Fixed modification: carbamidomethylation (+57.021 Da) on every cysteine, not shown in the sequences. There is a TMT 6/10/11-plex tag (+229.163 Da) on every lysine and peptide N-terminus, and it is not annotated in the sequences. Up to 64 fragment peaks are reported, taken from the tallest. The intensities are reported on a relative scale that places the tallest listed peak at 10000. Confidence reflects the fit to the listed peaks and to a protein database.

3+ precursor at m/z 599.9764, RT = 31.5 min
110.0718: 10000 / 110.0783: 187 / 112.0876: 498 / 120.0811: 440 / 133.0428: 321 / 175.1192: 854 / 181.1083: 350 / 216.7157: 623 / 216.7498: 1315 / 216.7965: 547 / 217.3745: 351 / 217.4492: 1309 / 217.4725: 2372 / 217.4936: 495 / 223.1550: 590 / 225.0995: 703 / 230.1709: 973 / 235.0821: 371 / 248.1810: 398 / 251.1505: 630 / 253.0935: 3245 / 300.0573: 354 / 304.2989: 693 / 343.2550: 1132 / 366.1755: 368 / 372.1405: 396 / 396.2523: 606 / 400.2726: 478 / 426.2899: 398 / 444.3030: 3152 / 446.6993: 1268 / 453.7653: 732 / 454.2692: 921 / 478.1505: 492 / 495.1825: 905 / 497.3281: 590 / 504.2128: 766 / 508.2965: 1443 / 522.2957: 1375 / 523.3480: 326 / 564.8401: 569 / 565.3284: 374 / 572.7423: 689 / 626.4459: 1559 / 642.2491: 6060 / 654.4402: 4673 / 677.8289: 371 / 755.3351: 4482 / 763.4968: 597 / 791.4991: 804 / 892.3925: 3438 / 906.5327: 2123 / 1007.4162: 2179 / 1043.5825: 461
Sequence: LTPIHDHIFCCR
Match confidence: 0.99
Runners-up: none in contention
Mods: only the fixed ones; Chemical formula: C76[13C]4H125N22[15N]O20S2; Calculated monoisotopic mass: 1796.9017 Da; Bonds covered: 9 of 11; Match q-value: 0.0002; Observed mass: 1796.907 Da; Residues whose order the peaks leave open: P3-I4
Peak annotations: 110.0718 imm(H); 642.2491 y4; 654.4402 b4; 755.3351 y5; 892.3925 y6; 253.0935 int. HD; 444.3030 b2; 1007.4162 y7; 906.5327 b6; 626.4459 a4; 522.2957 b7^2+; 446.6993 y6^2+; 343.2550 b1; 230.1709 intact tag; 495.1825 y3; 175.1192 y1; 791.4991 b5; 504.2128 y7^2+; 453.7653 b6^2+; 225.0995 int. HD-28; 572.7423 y8^2+; 251.1505 int. IH; 396.2523 b5^2+; 223.1550 int. IH-28; 112.0876 imm(R-17); 478.1505 y3-17; 1043.5825 b7; 120.0811 imm(F); 426.2899 b2-18; 366.1755 int. IHD; 523.3480 b3-18; 133.0428 imm(C(cam))

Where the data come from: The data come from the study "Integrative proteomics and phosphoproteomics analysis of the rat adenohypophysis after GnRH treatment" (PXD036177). The sample was obtained from Rattus norvegicus. Sample conditions: material: adenohypophysis; multiplexed conditions: negative control and GnRH (gonadorelin) treated. The protein sample was treated with trypsin for digestion. Instrument and fragmentation method: Q Exactive HF, HCD.